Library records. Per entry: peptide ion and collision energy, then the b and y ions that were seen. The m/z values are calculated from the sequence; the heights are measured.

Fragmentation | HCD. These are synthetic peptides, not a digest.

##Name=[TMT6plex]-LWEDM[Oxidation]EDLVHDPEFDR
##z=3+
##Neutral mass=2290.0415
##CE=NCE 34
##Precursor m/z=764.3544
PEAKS
175.119 ... 25 [y1]
290.146 ... 1 [y2]
343.254 ... 12 [b1]
437.214 ... 8 [y3]
458.201 ... 29 [y7^2]
507.736 ... 5 [y8^2]
529.334 ... 8 [b2]
564.278 ... 3 [y9^2]
621.791 ... 2 [y10^2]
658.376 ... 11 [b3]
663.310 ... 100 [y5]
757.363 ... 2 [b10^2]
773.403 ... 19 [b4]
778.337 ... 17 [y6]
814.877 ... 4 [b11^2]
915.396 ... 20 [y7]
920.439 ... 3 [b5]
1014.464 ... 5 [y8]
1049.481 ... 1 [b6]
1127.548 ... 2 [y9]
1164.508 ... 11 [b7]
1277.592 ... 5 [b8]
1376.661 ... 3 [b9]

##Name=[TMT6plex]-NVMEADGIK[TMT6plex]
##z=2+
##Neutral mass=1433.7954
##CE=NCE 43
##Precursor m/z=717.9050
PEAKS
344.213 ... 100 [b1]
376.276 ... 47 [y1]
443.282 ... 41 [b2]
489.360 ... 6 [y2]
546.381 ... 40 [y3]
574.322 ... 19 [b3]
661.408 ... 6 [y4]
703.365 ... 18 [b4]
732.445 ... 7 [y5]
774.402 ... 5 [b5]
861.488 ... 3 [y6]
889.429 ... 13 [b6]
946.450 ... 7 [b7]
992.528 ... 3 [y7]
1059.534 ... 1 [b8]
1091.597 ... 1 [y8]

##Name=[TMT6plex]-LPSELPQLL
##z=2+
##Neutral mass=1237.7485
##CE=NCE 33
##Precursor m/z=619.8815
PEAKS
132.102 ... 1 [y1]
245.186 ... 12 [y2]
343.254 ... 13 [b1]
373.245 ... 1 [y3]
470.297 ... 17 [y4]
527.339 ... 2 [b3]
656.382 ... 45 [b4]
769.466 ... 100 [b5]
866.518 ... 1 [b6]
994.577 ... 25 [b7]

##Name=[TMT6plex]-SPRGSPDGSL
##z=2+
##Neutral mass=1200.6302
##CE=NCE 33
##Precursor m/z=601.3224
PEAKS
132.102 ... 2 [y1]
219.134 ... 3 [y2]
317.202 ... 6 [b1]
357.708 ... 4 [b5^2]
463.748 ... 100 [b7^2]
488.235 ... 7 [y5]
492.259 ... 3 [b8^2]
535.775 ... 10 [b9^2]
570.356 ... 2 [b3]
575.267 ... 1 [y6]
714.410 ... 1 [b5]
885.442 ... 4 [y9]
983.511 ... 1 [b8]

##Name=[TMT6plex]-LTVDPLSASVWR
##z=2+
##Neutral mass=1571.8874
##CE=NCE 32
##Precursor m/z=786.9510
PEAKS
175.119 ... 10 [y1]
343.254 ... 17 [b1]
361.198 ... 1 [y2]
444.302 ... 5 [b2]
618.336 ... 2 [y5]
658.397 ... 85 [b4]
705.368 ... 2 [y6]
755.450 ... 3 [b5]
868.534 ... 4 [b6]
915.505 ... 100 [y8]
955.566 ... 2 [b7]
1026.603 ... 2 [b8]
1030.532 ... 8 [y9]
1113.635 ... 4 [b9]
1129.600 ... 5 [y10]
1212.704 ... 4 [b10]
1230.648 ... 14 [y11]

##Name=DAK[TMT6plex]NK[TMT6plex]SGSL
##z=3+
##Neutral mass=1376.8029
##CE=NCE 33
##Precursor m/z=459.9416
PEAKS
132.102 ... 25 [y1]
187.071 ... 20 [b2]
219.134 ... 27 [y2]
508.319 ... 100 [b5^2]
544.329 ... 17 [b3]
551.835 ... 40 [b6^2]
580.345 ... 43 [b7^2]
596.377 ... 34 [y7^2]
623.861 ... 39 [b8^2]
834.488 ... 14 [y6]